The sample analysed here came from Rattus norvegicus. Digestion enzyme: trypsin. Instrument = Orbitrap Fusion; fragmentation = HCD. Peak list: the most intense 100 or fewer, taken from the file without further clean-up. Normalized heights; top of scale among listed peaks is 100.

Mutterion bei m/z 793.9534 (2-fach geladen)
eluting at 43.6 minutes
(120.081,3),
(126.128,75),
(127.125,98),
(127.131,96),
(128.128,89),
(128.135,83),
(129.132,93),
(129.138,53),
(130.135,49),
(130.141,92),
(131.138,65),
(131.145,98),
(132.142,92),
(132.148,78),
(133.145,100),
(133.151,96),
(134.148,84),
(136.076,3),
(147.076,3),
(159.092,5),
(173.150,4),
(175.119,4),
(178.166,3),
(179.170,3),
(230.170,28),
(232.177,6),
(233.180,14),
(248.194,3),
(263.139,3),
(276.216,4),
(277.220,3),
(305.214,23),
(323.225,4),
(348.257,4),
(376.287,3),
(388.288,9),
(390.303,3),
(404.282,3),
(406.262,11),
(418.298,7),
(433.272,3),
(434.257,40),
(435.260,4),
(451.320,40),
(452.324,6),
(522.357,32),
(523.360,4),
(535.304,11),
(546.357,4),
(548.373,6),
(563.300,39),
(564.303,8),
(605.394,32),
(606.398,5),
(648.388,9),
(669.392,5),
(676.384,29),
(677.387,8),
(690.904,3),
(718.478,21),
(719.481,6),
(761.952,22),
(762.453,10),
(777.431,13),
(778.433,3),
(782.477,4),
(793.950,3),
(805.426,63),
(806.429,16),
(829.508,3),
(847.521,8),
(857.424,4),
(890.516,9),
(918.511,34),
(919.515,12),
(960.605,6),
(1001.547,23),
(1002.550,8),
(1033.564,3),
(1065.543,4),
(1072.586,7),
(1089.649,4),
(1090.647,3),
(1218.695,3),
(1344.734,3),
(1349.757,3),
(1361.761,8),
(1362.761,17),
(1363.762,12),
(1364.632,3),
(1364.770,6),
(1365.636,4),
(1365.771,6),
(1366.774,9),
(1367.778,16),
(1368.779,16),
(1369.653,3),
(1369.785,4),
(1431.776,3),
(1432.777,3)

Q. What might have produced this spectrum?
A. (tmtpro)-EELELM(ox)AK(tmtpro)
Conf.: very strong
Other contenders: nothing close

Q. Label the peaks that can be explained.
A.
126.128 reporter
127.125 reporter
127.131 reporter
128.128 reporter
128.135 reporter
129.132 reporter
129.138 reporter
130.135 reporter
130.141 reporter
131.138 reporter
131.145 reporter
132.142 reporter
132.148 reporter
133.145 reporter
133.151 reporter
134.148 reporter
305.214 cleaved tag
406.262 a1
434.257 b1
435.260 b1 iso1
451.320 y1
452.324 y1 iso1
522.357 y2
523.360 y2 iso1
535.304 a2
563.300 b2
564.303 b2 iso1
605.394 y3-CH4SO
606.398 y3-CH4SO iso1
648.388 a3
669.392 y3
676.384 b3
677.387 b3 iso1
718.478 y4-CH4SO
719.481 y4-CH4SO iso1
761.952 precursor-CH4SO++
762.453 precursor-CH4SO++ iso1
777.431 a4
778.433 a4 iso1
782.477 y4
793.950 precursor++
805.426 b4
806.429 b4 iso1
847.521 y5-CH4SO
890.516 a5
918.511 b5
919.515 b5 iso1
960.605 y6-CH4SO
1001.547 b6-CH4SO
1002.550 b6-CH4SO iso1
1065.543 b6
1072.586 b7-CH4SO
1089.649 y7-CH4SO
1090.647 y7-CH4SO iso1